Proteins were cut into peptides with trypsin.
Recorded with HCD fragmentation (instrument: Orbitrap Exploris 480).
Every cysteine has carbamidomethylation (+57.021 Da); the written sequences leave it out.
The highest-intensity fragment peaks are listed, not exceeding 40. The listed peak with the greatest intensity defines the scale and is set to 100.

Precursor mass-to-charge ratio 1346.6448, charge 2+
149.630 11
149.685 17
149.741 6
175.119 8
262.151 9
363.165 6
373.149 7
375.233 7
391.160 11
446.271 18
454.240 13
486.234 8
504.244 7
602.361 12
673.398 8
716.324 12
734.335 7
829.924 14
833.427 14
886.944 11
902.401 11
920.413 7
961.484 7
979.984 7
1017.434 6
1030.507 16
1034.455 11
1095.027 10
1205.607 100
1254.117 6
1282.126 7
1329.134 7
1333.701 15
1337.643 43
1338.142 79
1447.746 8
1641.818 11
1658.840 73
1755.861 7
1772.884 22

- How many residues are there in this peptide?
  It contains 24 residues.

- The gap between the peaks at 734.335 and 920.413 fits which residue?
  The spacing of 186.078 matches tryptophan (W), whose residue mass is 186.079.

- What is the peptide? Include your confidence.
  EGGFIETWNPNNKPFQCAGVALSR, 0.99

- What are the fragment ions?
  - 175.119: y1
- 262.151: y2
- 363.165: a4
- 373.149: b4-H2O
- 375.233: y3
- 391.160: b4
- 446.271: y4
- 454.240: int. PNNK
- 486.234: b5-H2O
- 504.244: b5
- 602.361: y6
- 673.398: y7
- 716.324: b7-H2O
- 734.335: b7
- 829.924: y15 2+
- 833.427: y8
- 886.944: y16 2+
- 902.401: b8-H2O
- 920.413: b8
- 961.484: y9
- 979.984: y17 2+
- 1017.434: b9-NH3
- 1030.507: y18 2+
- 1034.455: b9
- 1095.027: y19 2+
- 1205.607: y11
- 1282.126: y23 2+
- 1333.701: y12
- 1337.643: parent-H2O 2+
- 1338.142: parent-NH3 2+
- 1447.746: y13
- 1641.818: y15-NH3
- 1658.840: y15
- 1755.861: y16-NH3
- 1772.884: y16

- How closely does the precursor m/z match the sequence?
  The error is -4.2 ppm, given a calculated m/z of 1346.6505.

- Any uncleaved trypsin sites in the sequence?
  There are none.

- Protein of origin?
  Glycinin G2 (GY2, P04405, Glycine max), residues 45 to 68; it is shared, with other genes numbering 1.

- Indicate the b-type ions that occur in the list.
  b4, b5, b7, b8 and b9.